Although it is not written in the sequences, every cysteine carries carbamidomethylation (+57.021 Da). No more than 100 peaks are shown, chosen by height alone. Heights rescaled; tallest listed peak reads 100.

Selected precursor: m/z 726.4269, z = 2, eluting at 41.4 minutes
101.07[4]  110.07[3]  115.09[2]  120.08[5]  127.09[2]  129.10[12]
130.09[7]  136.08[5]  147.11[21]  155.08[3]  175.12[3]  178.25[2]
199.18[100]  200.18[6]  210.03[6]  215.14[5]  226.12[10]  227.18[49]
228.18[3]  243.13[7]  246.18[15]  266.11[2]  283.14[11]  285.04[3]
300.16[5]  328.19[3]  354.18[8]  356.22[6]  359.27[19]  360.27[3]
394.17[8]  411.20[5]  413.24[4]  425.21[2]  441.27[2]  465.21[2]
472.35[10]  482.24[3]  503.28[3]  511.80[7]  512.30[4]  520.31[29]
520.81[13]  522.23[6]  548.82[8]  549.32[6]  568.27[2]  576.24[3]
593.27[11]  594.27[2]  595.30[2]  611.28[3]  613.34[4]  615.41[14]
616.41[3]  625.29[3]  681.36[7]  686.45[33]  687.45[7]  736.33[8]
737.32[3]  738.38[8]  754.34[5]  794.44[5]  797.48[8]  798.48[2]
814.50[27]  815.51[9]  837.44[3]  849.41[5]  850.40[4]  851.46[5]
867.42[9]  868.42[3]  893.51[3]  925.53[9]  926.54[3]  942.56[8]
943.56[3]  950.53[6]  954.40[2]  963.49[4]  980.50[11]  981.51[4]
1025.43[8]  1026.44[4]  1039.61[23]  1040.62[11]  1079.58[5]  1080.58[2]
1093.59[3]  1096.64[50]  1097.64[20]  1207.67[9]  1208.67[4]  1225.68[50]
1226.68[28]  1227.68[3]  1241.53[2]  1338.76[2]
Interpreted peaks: 147.11 y1, 246.18 y2, 359.27 y3, 472.35 y4, 615.41 y5, 686.45 y6, 814.50 y7, 942.56 y8, 1039.61 y9, 520.31 y9(2+), 1096.64 y10, 548.82 y10(2+), 1225.68 y11, 613.34 y11(2+), 1338.76 y12, 227.18 b2, 356.22 b3, 413.24 b4, 837.44 b8, 980.50 b9, 1093.59 b10, 129.10 y1-H2O, 130.09 y1-NH3, 797.48 y7-NH3, 925.53 y8-NH3, 511.80 y9-NH3(2+), 1207.67 y11-H2O, 199.18 a2, 127.09 internal GP-CO, 155.08 internal GP, 215.14 internal IE-CO, 226.12 internal PQ, 243.13 internal IE, 283.14 internal GPQ, 300.16 internal IEG, 328.19 internal AE[+14.0157]I, 354.18 internal PQQ, 411.20 internal GPQQ, 425.21 internal PQQA, 441.27 internal AE[+14.0157]IL, 568.27 internal PQQAE[+14.0157], 681.36 internal PQQAE[+14.0157]I, 101.07 imm. Q, 200.18 a2 isotope, 228.18 b2 isotope, 360.27 y3 isotope, 512.30 y9-NH3(2+) isotope, 520.81 y9(2+) isotope, 549.32 y10(2+) isotope, 616.41 y5 isotope, 687.45 y6 isotope, 798.48 y7-NH3 isotope, 815.51 y7 isotope, 926.54 y8-NH3 isotope, 943.56 y8 isotope, 981.51 b9 isotope, 1040.62 y9 isotope, 1097.64 y10 isotope, 1208.67 y11-H2O isotope, 1226.68 y11 isotope, 1227.68 y11 2nd isotope
ID: IIEGPQQAE[+14.0157]ILVK (0.90)
Modifications: methylation on E9 | Elemental formula: C66H114N16O20 | Calculated mass: 1450.8395 Da | Mass error: -0.2 ppm | Matched intensity: 82% | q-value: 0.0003

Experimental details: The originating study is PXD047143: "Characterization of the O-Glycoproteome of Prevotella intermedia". Sample source (organism): Prevotella intermedia ATCC 25611 = DSM 20706. Conditions of this sample: strain: ATCC 25611. The protease here was trypsin. Instrument for these spectra: Orbitrap Fusion Lumos.